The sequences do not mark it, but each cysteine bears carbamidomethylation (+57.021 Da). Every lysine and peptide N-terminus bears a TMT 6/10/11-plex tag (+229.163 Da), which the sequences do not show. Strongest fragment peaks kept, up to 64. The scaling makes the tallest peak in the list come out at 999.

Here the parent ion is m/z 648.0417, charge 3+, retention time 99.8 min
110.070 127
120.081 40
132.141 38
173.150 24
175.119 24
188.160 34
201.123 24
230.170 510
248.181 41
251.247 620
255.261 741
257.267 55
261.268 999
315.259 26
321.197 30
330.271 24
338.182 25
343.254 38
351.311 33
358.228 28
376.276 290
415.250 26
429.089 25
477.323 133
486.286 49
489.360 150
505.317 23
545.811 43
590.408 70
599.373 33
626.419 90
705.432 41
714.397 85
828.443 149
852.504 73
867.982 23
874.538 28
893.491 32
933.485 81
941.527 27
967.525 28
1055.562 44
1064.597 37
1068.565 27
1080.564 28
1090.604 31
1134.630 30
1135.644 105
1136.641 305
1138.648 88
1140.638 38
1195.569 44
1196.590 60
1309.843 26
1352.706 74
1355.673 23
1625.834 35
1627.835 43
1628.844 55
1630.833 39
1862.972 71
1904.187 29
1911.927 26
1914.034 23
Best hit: KGETTDFDITK
Confidence in the match: fairly confident
Not ruled out: none
Elemental formula: C78[13C]12H147N16[15N]3O27
Calculated monoisotopic mass: 1941.1027 Da
Precursor mass error: +0.3 ppm
Share of listed intensity explained: 23%
Backbone bonds with an ion: 8 of 10
Protein match: mitogen-activated protein kinase kinase (MGAL_10B034566, A0A0C5PIY5)
Taxon: Mytilus galloprovincialis
Neutral mass: 1941.103 Da
Fragment ions:
m/z 120.081: Imm-F
m/z 230.170: tag ion
m/z 376.276: y1
m/z 477.323: y2
m/z 545.811: b6(2+)
m/z 590.408: y3
m/z 705.432: y4
m/z 852.504: y5
m/z 874.538: b4
m/z 967.525: y6
m/z 1068.565: y7
m/z 1090.604: b6
m/z 1352.706: b8
m/z 1355.673: y10

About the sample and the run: In terms of species, the sample is from Mytilus galloprovincialis. Recorded for this sample: run type: fraction series; material: gills; mixed conditions: control, solvent control (acetone) and TDCPP 10 µg/L at 7 and 28 days; extract: high pH reversed-phase peptide fraction; fraction: fraction 5. The protease used was trypsin. The spectra were recorded on LTQ Orbitrap Elite.